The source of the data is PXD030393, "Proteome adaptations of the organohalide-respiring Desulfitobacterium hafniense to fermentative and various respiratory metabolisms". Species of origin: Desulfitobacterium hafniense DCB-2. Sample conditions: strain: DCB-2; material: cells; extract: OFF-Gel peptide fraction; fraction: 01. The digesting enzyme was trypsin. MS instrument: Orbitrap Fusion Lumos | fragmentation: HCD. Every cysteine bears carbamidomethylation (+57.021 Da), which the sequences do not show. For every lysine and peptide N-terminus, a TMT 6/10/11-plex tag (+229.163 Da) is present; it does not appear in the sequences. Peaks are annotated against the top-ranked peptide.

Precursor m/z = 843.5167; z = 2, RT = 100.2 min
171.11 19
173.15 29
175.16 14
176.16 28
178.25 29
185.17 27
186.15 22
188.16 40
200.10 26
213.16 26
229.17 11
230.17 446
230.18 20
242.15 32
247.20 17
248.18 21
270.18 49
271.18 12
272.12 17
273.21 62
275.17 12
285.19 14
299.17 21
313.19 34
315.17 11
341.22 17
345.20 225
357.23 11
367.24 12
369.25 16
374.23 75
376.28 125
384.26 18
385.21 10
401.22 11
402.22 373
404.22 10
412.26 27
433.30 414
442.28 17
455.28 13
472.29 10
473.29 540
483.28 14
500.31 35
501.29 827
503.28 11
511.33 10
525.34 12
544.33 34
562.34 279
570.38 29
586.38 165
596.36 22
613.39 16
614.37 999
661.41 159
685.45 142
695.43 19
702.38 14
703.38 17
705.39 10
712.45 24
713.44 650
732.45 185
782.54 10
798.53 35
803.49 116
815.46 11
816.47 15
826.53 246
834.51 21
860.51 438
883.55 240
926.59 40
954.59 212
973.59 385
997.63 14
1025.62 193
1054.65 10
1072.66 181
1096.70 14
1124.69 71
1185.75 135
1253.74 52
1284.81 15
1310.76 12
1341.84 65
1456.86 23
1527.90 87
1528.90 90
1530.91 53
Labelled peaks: {"376.28": "y1", "433.30": "y2", "562.34": "y3", "661.41": "y4", "732.45": "y5", "803.49": "y6", "860.51": "y7", "973.59": "y8", "1072.66": "y9", "1185.75": "y10", "1284.81": "y11", "1341.84": "y12", "345.20": "b1", "402.22": "b2", "501.29": "b3", "614.37": "b4", "713.44": "b5", "826.53": "b6", "883.55": "b7", "954.59": "b8", "1025.62": "b9", "1124.69": "b10", "1253.74": "b11", "1310.76": "b12", "544.33": "y3-18", "1054.65": "y9-18", "483.28": "b3-18", "596.36": "b4-18", "695.43": "b5-18", "374.23": "a2", "473.29": "a3", "586.38": "a4", "685.45": "a5", "798.53": "a6", "926.59": "a8", "997.63": "a9", "1096.70": "a10", "834.51": "precursor-18^2", "171.11": "internal LG", "185.17": "internal VL-28", "200.10": "internal GAA", "213.16": "internal VL", "242.15": "internal LGA", "270.18": "internal GVL", "299.17": "internal GAAV", "313.19": "internal LGAA", "341.22": "internal VLGA", "369.25": "internal GVLV", "230.17": "tag ion"}
Candidates, best first:
1. DGVLVLGAAVEGK [secure]
Mods: only the fixed ones
Elemental formula: C70[13C]8H134N16[15N]2O22
Calculated mass: 1685.0129 Da
Precursor error: +3.5 ppm
Intensity explained: 90%
Bonds covered: 12 of 12
Organism: Desulfitobacterium hafniense
Observed mass: 1685.019 Da